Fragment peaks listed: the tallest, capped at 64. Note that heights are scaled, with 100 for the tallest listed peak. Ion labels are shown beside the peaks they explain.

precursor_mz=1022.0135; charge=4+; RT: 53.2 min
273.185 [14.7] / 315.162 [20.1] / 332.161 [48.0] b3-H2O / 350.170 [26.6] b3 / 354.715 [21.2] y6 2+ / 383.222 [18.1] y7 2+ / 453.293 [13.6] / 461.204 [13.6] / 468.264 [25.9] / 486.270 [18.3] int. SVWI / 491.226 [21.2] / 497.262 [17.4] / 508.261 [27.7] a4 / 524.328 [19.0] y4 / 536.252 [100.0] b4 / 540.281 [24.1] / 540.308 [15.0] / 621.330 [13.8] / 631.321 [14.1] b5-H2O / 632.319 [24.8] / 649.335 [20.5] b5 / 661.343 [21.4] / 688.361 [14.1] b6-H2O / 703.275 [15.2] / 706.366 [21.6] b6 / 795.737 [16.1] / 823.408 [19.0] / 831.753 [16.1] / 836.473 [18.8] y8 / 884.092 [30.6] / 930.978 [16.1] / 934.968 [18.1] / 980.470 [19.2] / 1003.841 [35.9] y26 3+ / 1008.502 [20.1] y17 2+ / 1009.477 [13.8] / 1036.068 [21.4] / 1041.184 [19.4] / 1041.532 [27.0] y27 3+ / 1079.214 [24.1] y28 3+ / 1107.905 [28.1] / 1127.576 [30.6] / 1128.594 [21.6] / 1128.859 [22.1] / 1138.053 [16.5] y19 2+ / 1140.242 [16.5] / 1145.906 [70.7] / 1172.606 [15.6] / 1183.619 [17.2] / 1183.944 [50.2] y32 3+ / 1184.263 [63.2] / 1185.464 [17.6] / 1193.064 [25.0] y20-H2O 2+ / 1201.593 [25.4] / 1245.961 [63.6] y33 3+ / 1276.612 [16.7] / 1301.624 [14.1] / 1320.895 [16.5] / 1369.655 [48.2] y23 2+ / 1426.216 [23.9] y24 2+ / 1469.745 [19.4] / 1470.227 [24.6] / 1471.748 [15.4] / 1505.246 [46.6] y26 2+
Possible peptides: {"YSVWIGGSILASLSTFQQMWISKQ[+0.9840]EYDEAGPSIVHR": "leaning"}

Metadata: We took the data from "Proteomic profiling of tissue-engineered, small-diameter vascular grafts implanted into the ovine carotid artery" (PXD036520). The biological material was derived from Ovis aries. The peptides result from digestion with trypsin. The data come from timsTOF Pro.